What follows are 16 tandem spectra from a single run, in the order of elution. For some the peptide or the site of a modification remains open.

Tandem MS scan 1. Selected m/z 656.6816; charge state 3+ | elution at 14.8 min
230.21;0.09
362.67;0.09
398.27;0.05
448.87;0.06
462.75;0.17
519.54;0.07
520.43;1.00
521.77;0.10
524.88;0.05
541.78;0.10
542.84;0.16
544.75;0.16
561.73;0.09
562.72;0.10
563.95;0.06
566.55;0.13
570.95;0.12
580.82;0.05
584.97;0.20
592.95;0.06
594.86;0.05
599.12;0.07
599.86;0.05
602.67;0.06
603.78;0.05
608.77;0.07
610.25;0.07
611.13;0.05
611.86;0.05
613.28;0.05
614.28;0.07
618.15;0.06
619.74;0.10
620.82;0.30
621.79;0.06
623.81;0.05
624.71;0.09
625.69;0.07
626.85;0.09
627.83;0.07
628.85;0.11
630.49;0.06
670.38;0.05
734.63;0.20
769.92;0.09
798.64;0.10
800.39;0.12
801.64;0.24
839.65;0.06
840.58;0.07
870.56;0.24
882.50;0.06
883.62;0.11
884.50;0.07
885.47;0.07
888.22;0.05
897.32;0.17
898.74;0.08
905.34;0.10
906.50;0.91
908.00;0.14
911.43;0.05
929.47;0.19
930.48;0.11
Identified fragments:
y9: 800.39
y10 +E: 929.47
y14(2+): 801.64
b2(2+) +(+229.16)-HK(+229.16): 362.67
b4(2+) +AE: 462.75
b5(2+) +D: 520.43
b6(2+) +E: 584.97
b7(2+) +G: 613.28
b9(2+) +GG: 670.38
b10(2+) +Q: 734.63
b11(2+) +A: 769.92
b12(2+) +G: 798.64
b13(3+) +T: 566.55
b14(2+) +P: 897.32
b4-H2O: 906.50
y10 13C: 930.48
Likeliest peptide: (+229.16)-HK(+229.16)AEDEGGGQAGTPR - firm, 99%
Molecular formula: C76[13C]8H136N24[15N]2O28
Calculated mass: 1967.0226 Da
Precursor mass error: +0.2 ppm

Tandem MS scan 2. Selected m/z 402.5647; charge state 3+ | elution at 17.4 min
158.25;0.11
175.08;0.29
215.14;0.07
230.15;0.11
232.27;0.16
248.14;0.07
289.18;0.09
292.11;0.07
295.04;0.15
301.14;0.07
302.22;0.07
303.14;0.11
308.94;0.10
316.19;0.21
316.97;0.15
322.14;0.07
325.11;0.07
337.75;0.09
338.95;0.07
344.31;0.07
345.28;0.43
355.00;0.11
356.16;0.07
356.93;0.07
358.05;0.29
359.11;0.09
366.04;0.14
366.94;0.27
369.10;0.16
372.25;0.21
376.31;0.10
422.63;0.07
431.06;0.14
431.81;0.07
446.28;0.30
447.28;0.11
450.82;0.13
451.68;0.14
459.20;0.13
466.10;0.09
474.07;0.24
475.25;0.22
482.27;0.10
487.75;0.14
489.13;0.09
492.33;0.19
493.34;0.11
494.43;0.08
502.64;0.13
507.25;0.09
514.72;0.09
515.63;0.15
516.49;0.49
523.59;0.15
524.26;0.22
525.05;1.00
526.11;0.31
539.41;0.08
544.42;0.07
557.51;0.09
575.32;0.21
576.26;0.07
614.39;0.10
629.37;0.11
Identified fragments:
y1 +R: 175.08
y2 +G: 232.27
y3 +I: 345.28
y4 +T: 446.28
y5 +E: 575.32
b4(2+): 316.19
b7(2+) +ETI: 487.75
b8(2+) +G: 516.49
a1: 289.18
y5 13C: 576.26
Likeliest peptide: (+229.16)-SSARETIGR - good, 95%
Molecular formula: C46[13C]4H89N16[15N]O17
Calculated mass: 1204.6727 Da
Precursor mass error: -0.3 ppm

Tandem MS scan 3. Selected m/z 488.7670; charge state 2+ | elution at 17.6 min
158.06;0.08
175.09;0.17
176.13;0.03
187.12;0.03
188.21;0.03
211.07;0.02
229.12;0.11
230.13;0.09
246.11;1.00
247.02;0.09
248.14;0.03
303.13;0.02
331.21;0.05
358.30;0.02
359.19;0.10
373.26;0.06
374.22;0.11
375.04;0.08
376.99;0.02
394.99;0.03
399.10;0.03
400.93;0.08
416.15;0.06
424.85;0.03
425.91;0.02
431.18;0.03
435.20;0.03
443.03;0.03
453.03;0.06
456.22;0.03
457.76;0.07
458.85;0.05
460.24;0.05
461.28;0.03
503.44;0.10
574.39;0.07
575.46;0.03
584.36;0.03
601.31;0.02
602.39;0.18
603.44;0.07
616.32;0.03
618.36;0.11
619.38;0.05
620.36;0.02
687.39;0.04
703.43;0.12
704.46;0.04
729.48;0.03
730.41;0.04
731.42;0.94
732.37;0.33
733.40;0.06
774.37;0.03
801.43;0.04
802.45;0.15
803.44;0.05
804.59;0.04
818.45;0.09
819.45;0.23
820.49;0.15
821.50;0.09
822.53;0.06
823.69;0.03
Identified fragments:
y1 +R: 175.09
y2 +A: 246.11
y6: 618.36
b1 +(+229.16)-E: 359.19
b2 +G: 416.15
b3 +S: 503.44
b4 +V: 602.39
b5 +E: 731.42
b6 +A: 802.45
y3-NH3: 358.30
y4-H2O: 456.22
y6-NH3: 601.31
b4-H2O: 584.36
a1: 331.21
a5: 703.43
b4 13C: 603.44
y6 13C: 619.38
b5 13C: 732.37
b6 13C: 803.44
Likeliest peptide: (+229.16)-EGSVEAR - good, 85%
Molecular formula: C37[13C]4H70N11[15N]O15
Calculated mass: 975.5188 Da
Precursor mass error: +0.6 ppm

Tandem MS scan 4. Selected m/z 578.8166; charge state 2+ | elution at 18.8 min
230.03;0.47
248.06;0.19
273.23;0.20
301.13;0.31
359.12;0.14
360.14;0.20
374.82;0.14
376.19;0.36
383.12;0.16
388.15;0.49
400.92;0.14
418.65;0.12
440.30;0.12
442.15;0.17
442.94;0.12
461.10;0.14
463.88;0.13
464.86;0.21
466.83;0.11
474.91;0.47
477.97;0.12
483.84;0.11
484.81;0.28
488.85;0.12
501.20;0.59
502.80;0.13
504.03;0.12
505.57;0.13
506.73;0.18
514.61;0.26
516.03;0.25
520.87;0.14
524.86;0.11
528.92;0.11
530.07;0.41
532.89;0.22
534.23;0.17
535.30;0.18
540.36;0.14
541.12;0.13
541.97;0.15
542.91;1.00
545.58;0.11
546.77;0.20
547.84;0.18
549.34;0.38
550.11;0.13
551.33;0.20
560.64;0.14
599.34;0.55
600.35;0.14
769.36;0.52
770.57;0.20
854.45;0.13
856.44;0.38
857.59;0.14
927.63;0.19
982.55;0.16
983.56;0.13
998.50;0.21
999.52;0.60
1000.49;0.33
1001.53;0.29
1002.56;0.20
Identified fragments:
y5: 461.10
y8 +PNP: 769.36
y9 +S: 856.44
b1 +(+229.16)-A: 301.13
b2 +S: 388.15
b4 +PN: 599.34
b7 +PSA: 854.45
b9 +AG: 982.55
a1: 273.23
a2: 360.14
b4 13C: 600.35
y9 13C: 857.59
Likeliest peptide: (+229.16)-ASPNPSAAGR - good, 85%
Molecular formula: C45[13C]4H82N15[15N]O16
Calculated mass: 1155.6199 Da
Precursor mass error: -1.1 ppm

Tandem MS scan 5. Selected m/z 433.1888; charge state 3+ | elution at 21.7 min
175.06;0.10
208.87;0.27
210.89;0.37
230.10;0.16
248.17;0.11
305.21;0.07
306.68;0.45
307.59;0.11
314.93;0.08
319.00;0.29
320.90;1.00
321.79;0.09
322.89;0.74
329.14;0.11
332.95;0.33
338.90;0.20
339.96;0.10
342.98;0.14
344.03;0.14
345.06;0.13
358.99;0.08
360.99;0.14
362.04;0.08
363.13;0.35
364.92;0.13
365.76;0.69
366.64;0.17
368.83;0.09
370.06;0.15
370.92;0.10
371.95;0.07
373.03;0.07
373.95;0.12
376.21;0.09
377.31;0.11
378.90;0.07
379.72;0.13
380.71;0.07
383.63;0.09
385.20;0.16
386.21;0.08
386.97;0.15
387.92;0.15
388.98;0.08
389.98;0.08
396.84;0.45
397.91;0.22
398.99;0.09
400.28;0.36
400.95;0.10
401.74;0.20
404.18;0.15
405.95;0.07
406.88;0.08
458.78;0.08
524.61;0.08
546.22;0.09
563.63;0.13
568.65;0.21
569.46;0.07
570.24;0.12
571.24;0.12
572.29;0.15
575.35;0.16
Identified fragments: nothing assigned
Likeliest peptide: not identified

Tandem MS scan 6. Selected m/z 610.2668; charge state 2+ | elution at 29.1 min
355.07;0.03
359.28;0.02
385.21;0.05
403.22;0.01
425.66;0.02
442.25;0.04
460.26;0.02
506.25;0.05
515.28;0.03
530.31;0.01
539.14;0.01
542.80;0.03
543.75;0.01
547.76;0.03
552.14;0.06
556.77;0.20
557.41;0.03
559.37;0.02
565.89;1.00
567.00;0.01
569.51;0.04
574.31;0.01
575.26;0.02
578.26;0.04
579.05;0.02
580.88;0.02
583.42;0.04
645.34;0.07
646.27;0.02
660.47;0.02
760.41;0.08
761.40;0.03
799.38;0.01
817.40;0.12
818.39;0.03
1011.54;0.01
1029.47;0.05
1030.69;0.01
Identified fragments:
y4: 403.22
y6 +DG: 575.26
b5: 645.34
b6 +D: 760.41
b7 +G: 817.40
b9 +PD: 1029.47
y4-H2O: 385.21
y5-H2O: 442.25
y6-H2O: 557.41
b5 13C: 646.27
b6 13C: 761.40
b7 13C: 818.39
Likeliest peptide: (+229.16)-EGGGDDGPDTA - firm, 98%
Molecular formula: C45[13C]4H75N12[15N]O23
Calculated mass: 1218.5203 Da
Precursor mass error: -1.1 ppm

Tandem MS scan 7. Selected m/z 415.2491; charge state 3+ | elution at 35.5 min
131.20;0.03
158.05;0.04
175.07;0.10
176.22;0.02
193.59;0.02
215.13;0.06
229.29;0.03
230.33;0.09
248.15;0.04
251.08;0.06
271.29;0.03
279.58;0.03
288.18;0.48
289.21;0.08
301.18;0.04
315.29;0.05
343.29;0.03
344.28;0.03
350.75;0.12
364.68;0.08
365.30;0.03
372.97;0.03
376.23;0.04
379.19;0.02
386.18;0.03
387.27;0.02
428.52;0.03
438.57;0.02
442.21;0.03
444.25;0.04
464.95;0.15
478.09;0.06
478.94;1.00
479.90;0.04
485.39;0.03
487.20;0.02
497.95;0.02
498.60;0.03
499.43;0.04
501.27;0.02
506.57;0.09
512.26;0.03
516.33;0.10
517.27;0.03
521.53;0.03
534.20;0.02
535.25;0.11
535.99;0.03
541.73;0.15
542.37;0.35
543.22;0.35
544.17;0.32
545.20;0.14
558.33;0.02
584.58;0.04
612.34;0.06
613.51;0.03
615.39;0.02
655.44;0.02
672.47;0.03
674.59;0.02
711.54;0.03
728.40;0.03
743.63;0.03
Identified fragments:
y1 +R: 175.07
y2 +L: 288.18
y4 +VE: 516.33
y5 +V: 615.39
b1 +(+229.16)-R: 386.18
b2 +D: 501.27
b3 +G: 558.33
b5 +AV: 728.40
b7(2+) +VE: 478.94
b8(2+) +L: 535.25
y4 13C: 517.27
Likeliest peptide: (+229.16)-RDGAVVELR - good, 90%
Molecular formula: C50[13C]4H95N16[15N]O16
Calculated mass: 1242.7247 Da
Precursor mass error: +0.6 ppm

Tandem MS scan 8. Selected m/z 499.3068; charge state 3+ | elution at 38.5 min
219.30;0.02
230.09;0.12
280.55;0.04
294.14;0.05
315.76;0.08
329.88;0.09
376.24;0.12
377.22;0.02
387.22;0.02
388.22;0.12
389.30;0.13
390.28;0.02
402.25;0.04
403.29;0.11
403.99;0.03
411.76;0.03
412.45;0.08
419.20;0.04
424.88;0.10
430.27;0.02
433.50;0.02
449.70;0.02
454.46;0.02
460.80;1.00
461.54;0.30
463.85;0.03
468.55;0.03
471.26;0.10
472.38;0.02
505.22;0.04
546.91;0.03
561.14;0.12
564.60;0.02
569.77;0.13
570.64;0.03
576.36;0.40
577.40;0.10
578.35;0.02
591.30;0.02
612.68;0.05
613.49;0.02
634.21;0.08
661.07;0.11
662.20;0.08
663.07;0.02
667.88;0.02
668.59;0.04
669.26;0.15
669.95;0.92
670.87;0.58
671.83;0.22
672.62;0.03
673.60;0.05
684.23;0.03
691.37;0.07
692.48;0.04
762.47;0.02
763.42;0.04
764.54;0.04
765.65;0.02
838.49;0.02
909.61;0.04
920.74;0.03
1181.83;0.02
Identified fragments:
y1 +K(+229.16): 376.24
y2 +E: 505.22
y3 +A: 576.36
y4 +D: 691.37
y5 +F: 838.49
y6 +A: 909.61
b2(2+) +(+229.16)-K(+229.16)A: 329.88
b3(2+) +F: 403.29
b4 +D: 920.74
b4(2+): 460.80
b6(2+) +AE: 561.14
y1 13C: 377.22
y3 13C: 577.40
y4 13C: 692.48
Likeliest peptide: (+229.16)-K(+229.16)AFDAEK(+229.16) - good, 95%
Molecular formula: C60[13C]12H117N12[15N]3O18
Calculated mass: 1494.9015 Da
Precursor mass error: -1.9 ppm

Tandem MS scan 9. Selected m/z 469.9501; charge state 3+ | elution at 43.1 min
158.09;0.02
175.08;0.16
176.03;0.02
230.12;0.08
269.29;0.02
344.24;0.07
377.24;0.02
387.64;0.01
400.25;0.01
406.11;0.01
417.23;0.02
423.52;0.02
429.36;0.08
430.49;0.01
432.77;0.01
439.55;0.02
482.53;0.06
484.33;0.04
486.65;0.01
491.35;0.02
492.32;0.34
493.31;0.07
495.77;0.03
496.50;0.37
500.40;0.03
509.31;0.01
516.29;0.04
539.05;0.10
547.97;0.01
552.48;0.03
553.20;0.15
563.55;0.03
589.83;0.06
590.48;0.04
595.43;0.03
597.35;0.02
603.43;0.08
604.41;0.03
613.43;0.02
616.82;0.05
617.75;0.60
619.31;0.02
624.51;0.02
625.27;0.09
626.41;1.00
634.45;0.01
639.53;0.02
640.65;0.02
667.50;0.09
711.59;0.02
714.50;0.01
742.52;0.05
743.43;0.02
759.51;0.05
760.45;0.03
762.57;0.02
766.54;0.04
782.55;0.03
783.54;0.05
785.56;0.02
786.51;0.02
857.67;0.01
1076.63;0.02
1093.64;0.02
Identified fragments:
y1 +R: 175.08
y7(2+): 516.29
b1 +(+229.16)-F: 377.24
b2 +D: 492.32
b5(2+) +AAK(+229.16): 496.50
b6(2+) +I: 553.20
b7(2+) +E: 617.75
y1-NH3: 158.09
b2 13C: 493.31
Likeliest peptide: (+229.16)-FDAAK(+229.16)IER - good, 95%
Molecular formula: C58[13C]8H108N14[15N]2O17
Calculated mass: 1406.8287 Da
Precursor mass error: -0.2 ppm

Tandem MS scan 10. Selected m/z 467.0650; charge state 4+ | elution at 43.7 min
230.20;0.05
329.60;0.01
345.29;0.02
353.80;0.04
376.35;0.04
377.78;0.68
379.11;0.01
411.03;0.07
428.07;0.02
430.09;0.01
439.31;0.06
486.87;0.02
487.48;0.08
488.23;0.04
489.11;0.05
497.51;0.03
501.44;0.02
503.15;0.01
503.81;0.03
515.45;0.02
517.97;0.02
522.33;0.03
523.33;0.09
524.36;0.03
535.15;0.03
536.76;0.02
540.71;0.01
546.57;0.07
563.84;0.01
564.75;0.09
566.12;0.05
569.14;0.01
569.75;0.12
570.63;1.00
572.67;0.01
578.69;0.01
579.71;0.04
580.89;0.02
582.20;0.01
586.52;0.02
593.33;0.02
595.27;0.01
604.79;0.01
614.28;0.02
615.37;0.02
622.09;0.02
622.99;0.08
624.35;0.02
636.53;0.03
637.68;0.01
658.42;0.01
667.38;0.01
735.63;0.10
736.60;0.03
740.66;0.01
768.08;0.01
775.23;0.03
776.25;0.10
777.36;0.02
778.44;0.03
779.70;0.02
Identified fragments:
y1 +K(+229.16): 376.35
y2 +F: 523.33
y3 +I: 636.53
y4 +V: 735.63
b4(2+): 566.12
b4(3+): 377.78
y2 13C: 524.36
y3 13C: 637.68
y4 13C: 736.60
Likeliest peptide: (+229.16)-AK(+229.16)K(+229.16)DVIFK(+229.16) - fair, 65%

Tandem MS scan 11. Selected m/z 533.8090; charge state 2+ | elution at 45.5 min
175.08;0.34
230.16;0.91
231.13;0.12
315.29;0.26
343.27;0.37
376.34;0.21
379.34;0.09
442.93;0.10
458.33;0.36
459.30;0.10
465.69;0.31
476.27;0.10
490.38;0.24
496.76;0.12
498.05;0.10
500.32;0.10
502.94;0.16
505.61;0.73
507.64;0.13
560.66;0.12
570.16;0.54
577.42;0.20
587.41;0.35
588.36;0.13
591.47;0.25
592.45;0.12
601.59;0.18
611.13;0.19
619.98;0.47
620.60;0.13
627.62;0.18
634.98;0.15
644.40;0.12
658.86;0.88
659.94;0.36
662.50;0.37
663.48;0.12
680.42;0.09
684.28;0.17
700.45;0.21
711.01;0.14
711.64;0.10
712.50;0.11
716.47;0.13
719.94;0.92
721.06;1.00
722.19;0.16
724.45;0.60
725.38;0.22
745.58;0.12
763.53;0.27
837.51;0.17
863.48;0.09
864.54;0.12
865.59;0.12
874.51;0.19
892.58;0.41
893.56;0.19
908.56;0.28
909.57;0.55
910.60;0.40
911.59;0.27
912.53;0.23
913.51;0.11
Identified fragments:
y1 +R: 175.08
y4 +ATE: 476.27
y5 +T: 577.42
y6 +F: 724.45
b1 +(+229.16)-I: 343.27
b2 +F: 490.38
b3 +T: 591.47
b4 +A: 662.50
b5 +T: 763.53
b6 +E: 892.58
b4-H2O: 644.40
b5-H2O: 745.58
b6-H2O: 874.51
a1: 315.29
b3 13C: 592.45
b4 13C: 663.48
y6 13C: 725.38
b6 13C: 893.56
Likeliest peptide: (+229.16)-IFTATER - good, 90%
Molecular formula: C45[13C]4H80N11[15N]O14
Calculated mass: 1065.6021 Da
Precursor mass error: +1.2 ppm

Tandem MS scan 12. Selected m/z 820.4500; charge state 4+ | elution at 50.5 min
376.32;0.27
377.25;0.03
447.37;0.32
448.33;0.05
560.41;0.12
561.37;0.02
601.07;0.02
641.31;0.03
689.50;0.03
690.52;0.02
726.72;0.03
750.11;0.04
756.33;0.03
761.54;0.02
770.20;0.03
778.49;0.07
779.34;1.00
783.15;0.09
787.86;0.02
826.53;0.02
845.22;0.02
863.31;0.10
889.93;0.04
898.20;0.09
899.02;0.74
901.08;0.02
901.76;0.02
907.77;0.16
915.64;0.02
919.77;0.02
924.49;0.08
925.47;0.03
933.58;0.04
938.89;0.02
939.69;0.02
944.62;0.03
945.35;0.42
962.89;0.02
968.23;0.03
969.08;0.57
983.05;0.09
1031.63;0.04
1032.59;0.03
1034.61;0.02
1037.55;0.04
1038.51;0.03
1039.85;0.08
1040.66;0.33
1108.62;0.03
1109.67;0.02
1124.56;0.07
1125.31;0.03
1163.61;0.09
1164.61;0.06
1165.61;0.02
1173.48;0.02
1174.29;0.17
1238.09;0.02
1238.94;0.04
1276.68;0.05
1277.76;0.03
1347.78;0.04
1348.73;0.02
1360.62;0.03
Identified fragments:
y1 +K(+229.16): 376.32
y2 +A: 447.37
y3 +L: 560.41
y4 +E: 689.50
y6 +ED: 933.58
y16(2+): 1040.66
b11(2+): 779.34
b13(2+) +PA: 863.31
y6-H2O: 915.64
y1 13C: 377.25
y2 13C: 448.33
y3 13C: 561.37
Likeliest peptide: (+229.16)-QLTAGSDEPAK(+229.16)PAAPADPAVEDELAK(+229.16) - firm, 98%
Molecular formula: C135[13C]12H239N32[15N]3O48
Calculated mass: 3277.7650 Da
Precursor mass error: +1.8 ppm

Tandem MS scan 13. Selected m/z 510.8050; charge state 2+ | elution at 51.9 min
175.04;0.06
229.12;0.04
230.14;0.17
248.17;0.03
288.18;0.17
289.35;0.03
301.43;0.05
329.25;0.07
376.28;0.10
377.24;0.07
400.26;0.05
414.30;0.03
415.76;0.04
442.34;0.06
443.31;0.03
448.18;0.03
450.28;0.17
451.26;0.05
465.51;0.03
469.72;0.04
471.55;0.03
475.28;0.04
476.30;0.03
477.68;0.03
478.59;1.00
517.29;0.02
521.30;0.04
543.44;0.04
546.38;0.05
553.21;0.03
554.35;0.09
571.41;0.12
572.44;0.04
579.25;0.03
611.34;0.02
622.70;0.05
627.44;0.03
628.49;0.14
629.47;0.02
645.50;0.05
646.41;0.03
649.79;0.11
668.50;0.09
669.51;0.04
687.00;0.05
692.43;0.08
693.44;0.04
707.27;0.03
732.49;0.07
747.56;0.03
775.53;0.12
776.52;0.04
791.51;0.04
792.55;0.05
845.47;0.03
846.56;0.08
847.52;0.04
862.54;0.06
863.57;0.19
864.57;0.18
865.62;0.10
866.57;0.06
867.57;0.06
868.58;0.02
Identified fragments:
y4: 450.28
y5 +E: 579.25
y6 +L: 692.43
b1 +(+229.16)-V: 329.25
b2 +L: 442.34
b3 +E: 571.41
b4 +G: 628.49
b5 +F: 775.53
b6 +A: 846.56
y2-NH3: 229.12
y3-NH3: 376.28
b3-NH3: 554.35
a2: 414.30
a3: 543.44
y4 13C: 451.26
b3 13C: 572.44
b4 13C: 629.47
y6 13C: 693.44
b5 13C: 776.52
b6 13C: 847.52
Likeliest peptide: (+229.16)-VLEGFAR - good, 90%
Molecular formula: C44[13C]4H78N11[15N]O12
Calculated mass: 1019.5967 Da
Precursor mass error: -1.2 ppm

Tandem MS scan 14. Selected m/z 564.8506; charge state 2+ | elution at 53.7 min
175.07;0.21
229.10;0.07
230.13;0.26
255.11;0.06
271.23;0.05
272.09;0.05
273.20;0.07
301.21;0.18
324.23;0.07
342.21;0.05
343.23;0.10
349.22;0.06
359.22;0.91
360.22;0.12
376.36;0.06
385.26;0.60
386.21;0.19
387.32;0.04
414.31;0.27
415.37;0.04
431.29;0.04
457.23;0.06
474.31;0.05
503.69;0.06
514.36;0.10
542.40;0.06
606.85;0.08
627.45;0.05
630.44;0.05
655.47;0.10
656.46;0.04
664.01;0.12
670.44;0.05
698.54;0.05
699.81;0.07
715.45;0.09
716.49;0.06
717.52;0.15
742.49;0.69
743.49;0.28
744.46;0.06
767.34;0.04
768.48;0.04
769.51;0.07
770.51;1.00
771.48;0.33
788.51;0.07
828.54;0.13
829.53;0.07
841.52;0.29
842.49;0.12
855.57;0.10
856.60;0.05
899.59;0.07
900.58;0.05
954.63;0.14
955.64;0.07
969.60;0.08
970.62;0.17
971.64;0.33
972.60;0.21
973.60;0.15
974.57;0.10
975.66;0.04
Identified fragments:
y1 +R: 175.07
y3 +AL: 359.22
y4 +D: 474.31
y6 +QL: 715.45
y7 +L: 828.54
b1 +(+229.16)-A: 301.21
b2 +L: 414.31
b3 +Q: 542.40
b4 +L: 655.47
b5 +D: 770.51
b6 +A: 841.52
b7 +L: 954.63
y2-NH3: 271.23
y3-NH3: 342.21
y4-NH3: 457.23
a1: 273.20
a3: 514.36
a4: 627.45
a5: 742.49
y3 13C: 360.22
b2 13C: 415.37
b4 13C: 656.46
b5 13C: 771.48
y7 13C: 829.53
b6 13C: 842.49
b7 13C: 955.64
Likeliest peptide: (+229.16)-ALQLDALR - good, 95%
Molecular formula: C47[13C]4H90N13[15N]O14
Calculated mass: 1127.6865 Da
Precursor mass error: +0.1 ppm

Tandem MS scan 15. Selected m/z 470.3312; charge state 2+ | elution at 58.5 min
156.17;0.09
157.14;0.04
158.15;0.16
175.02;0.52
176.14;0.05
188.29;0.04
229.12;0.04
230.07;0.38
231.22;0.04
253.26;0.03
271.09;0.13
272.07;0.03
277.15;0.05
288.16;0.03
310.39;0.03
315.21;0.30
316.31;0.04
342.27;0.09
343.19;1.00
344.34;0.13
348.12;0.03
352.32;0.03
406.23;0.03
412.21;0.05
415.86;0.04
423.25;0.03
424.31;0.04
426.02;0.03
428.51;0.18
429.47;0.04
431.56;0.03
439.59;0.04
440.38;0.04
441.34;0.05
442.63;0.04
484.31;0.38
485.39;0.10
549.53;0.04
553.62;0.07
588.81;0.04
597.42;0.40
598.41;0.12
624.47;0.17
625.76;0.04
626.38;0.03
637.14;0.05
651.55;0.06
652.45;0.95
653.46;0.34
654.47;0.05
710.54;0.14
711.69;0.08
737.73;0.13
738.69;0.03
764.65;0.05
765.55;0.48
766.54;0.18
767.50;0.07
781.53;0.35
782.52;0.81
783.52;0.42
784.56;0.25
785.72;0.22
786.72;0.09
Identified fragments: nothing assigned
Likeliest peptide: no reliable match

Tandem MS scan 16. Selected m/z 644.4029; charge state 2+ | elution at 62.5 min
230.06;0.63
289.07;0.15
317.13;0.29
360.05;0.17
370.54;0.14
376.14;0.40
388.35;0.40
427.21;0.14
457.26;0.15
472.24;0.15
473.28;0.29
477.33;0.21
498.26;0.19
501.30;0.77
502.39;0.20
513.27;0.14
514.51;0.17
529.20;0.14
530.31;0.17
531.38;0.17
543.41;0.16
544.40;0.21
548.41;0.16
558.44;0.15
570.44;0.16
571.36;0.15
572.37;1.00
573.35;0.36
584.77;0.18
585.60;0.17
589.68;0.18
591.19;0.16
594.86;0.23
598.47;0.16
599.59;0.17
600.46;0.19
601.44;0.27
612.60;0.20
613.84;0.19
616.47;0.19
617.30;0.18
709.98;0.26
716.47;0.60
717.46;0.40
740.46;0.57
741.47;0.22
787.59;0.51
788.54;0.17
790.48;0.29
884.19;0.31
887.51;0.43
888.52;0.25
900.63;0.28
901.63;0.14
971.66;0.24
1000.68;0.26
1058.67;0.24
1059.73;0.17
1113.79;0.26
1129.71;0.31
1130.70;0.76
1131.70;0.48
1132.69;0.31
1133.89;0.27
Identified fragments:
y4: 548.41
y6 +PA: 716.47
y7 +A: 787.59
y8 +L: 900.63
y9 +A: 971.66
b1 +(+229.16)-S: 317.13
b2 +A: 388.35
b3 +L: 501.30
b4 +A: 572.37
b6 +PA: 740.46
b7 +F: 887.51
b8 +L: 1000.68
b9 +L: 1113.79
y4-H2O: 530.31
a3: 473.28
a4: 544.40
b3 13C: 502.39
b4 13C: 573.35
b6 13C: 741.47
y7 13C: 788.54
b7 13C: 888.52
y8 13C: 901.63
Likeliest peptide: (+229.16)-SALAPAFLLR - firm, 99%
Molecular formula: C58[13C]4H103N14[15N]O14
Calculated mass: 1286.7913 Da
Precursor mass error: -0.1 ppm

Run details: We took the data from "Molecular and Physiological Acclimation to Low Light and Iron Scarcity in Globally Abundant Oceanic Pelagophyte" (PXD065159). This sample is of Pelagomonas calceolata origin. The study examines how the marine pelagophyte Pelagomonas calceolata acclimates to combined iron and light limitation. Cultures grown at high or low light and iron replete, deplete, or iron-resupplied were sampled at day and night for TMT-labelled proteomics, pooled into five TMT 10-plex sets with internal reference channels and fractionated by high-pH chromatography. Sample details: strain: CCMP1756; material: cells; medium: Aquil synthetic seawater; mixed conditions: iron replete, deplete and resupply at high and low light, day and night, plus pooled reference; fraction: 3. Enzyme used for proteolysis: trypsin. Acquisition details: instrument LTQ Orbitrap Velos, fragmentation CID. Low-resolution MS/MS; allow 0.5 m/z on fragment masses.